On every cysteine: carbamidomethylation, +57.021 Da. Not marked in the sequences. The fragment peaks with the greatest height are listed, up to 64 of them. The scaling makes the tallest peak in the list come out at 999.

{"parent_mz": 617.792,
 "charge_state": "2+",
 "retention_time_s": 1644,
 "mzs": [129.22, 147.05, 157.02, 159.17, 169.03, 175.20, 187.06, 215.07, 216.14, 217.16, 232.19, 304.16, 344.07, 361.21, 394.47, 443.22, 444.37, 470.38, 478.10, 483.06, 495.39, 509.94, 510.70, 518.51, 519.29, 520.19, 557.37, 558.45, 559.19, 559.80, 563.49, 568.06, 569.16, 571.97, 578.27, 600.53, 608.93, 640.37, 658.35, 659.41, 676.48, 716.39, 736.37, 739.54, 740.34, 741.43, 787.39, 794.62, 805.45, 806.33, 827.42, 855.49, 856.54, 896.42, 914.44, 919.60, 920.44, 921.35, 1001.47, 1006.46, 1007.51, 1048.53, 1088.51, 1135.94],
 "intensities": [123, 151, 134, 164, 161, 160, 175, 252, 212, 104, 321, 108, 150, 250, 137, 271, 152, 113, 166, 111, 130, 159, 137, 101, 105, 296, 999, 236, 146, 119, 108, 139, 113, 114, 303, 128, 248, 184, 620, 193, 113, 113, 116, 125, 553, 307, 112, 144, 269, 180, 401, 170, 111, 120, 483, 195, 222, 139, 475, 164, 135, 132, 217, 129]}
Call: VDTNM[Oxidation]TPVEGR 99%
Mods: oxidation on M5 | Elemental formula: C49H83N15O20S | Calculated mass: 1233.5660 Da | Explained intensity: 37% | Bond coverage: 8 of 10 | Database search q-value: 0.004 | Measured neutral mass: 1233.569 Da
Ion assignments:
mz,ion
175.20,y1+
187.06,a2+
215.07,b2+
232.19,y2+
361.21,y3+
443.22,y4-NH3+
557.37,y5+
558.45,y5+ isotope
559.19,b5-H2O+ or y10-H2O++
608.93,parent-H2O++
640.37,y6-H2O+
658.35,y6+
659.41,y6+ isotope
787.39,y7-H2O+
805.45,y7+
806.33,y7+ isotope
919.60,y8+

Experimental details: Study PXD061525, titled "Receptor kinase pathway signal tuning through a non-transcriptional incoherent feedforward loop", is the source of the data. Species of origin: Arabidopsis thaliana. Sample details: treatment: CLE45 peptide; material: roots; dose: 20 nM; time: 3 h treatment; extract: anti-GFP immunoprecipitate, gel lane 15-250 kDa. For digestion, trypsin was used. Note that the instrument was Orbitrap Fusion. Expect fragment mass errors of up to 0.5 m/z.